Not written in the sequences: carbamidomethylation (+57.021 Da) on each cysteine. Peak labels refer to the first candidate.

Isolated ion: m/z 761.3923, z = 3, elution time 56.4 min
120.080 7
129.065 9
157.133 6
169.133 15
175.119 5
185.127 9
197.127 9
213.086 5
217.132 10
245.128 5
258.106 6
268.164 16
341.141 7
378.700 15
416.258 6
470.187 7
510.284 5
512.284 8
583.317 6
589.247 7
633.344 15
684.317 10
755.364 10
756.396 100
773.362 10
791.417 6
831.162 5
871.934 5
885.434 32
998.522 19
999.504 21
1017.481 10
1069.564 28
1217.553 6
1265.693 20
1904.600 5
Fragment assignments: {"y6": 756.40, "y7": 885.43, "y9": 1069.56, "y11": 1265.69, "y8": 998.52, "PVA internal": 268.16, "y11^2": 633.34, "y6^2": 378.70, "PV-CO internal": 169.13, "b10": 1017.48, "b8-H2O": 755.36, "PF-CO internal": 217.13, "b7-H2O": 684.32, "b8": 773.36, "PV internal": 197.13, "b2": 129.07, "LA internal": 185.13, "PFPVA internal": 512.28, "Imm-F": 120.08, "b5-H2O": 470.19, "b6": 589.25, "b4-H2O": 341.14, "y3": 416.26, "b3": 258.11, "LA-CO internal": 157.13, "PF internal": 245.13, "y1": 175.12}
Proposed peptide: GAETETLAPFPVAIEPNELQR
Reliability: 99%
Mods: none; Formula: C101H160N26O34; Mass error: -1.7 ppm; Matched intensity: 87%; Bond coverage: 11 of 20; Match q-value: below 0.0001; Neutral mass: 2281.155 Da; Order not fixed by the main ion series: G1-A2, T4-T6, L7-A8, P9-F10, P11-V12, P16-E18, L19-Q20

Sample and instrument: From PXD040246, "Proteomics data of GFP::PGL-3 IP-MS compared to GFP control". The sample under study is from Caenorhabditis elegans. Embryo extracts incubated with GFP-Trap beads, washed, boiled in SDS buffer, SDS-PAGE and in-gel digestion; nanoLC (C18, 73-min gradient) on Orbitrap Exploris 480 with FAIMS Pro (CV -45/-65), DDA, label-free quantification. Sample conditions: material: embryos; treatment: heat stress (26 °C); extract: GFP-Trap immunoprecipitation. Proteins were proteolysed with trypsin. Instrument: Orbitrap Exploris 480 (fragmentation by HCD).